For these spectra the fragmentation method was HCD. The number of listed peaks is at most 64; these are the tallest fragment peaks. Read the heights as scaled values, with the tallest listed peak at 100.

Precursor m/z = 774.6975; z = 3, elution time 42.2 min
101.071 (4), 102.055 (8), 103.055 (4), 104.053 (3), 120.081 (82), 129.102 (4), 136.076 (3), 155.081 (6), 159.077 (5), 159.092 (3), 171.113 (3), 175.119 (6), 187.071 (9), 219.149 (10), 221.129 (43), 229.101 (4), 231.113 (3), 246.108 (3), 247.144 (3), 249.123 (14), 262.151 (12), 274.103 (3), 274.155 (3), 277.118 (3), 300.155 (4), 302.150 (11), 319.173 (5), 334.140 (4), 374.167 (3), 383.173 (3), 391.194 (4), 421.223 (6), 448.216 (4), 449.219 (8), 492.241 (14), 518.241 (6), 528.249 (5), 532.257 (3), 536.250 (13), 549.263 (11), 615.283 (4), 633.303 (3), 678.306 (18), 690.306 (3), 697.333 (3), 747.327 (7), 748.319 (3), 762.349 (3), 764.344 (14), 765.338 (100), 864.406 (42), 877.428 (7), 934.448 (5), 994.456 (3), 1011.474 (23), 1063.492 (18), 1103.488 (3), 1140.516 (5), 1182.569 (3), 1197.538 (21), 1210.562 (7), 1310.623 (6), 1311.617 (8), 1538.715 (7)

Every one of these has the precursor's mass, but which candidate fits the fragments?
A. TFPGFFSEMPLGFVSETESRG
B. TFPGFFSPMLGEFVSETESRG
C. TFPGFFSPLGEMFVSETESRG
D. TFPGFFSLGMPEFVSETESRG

Candidate B: TFPGFFSPMLGEFVSETESRG. Looking at matched b and y ions, we get 12 for A, 16 for B, 12 for C and 14 for D.

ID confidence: 99%
Peaks accounted for: y3 = 319.173 | y4 = 448.216 | y5 = 549.263 | y6 = 678.306 | y7 = 765.338 | y7^2 = 383.173 | y8 = 864.406 | y9 = 1011.474 | y10 = 1140.516 | y11 = 1197.538 | y12 = 1310.623 | y14 = 1538.715 | b2 = 249.123 | b6 = 697.333 | b11 = 1182.569 | b12 = 1311.617 | y3-17 = 302.150 | y7-18 = 747.327 | y7-18^2 = 374.167 | b2-18 = 231.113 | b5-18 = 532.257 | b9-18 = 994.456 | a2 = 221.129 | int(PG) = 155.081 | int(GE-28) = 159.077 | int(LG) = 171.113 | int(GE) = 187.071 | int(FV-28) = 219.149 | int(PM) = 229.101 | int(FV) = 247.144 | int(EF) = 277.118 | int(LGE) = 300.155 | int(GEF) = 334.140 | int(FPGF) = 449.219 | int(PMLGE) = 528.249 | int(PGFFS) = 536.250 | int(PGFFSP) = 633.303 | imm. E = 102.055 | imm. M = 104.053 | imm. F = 120.081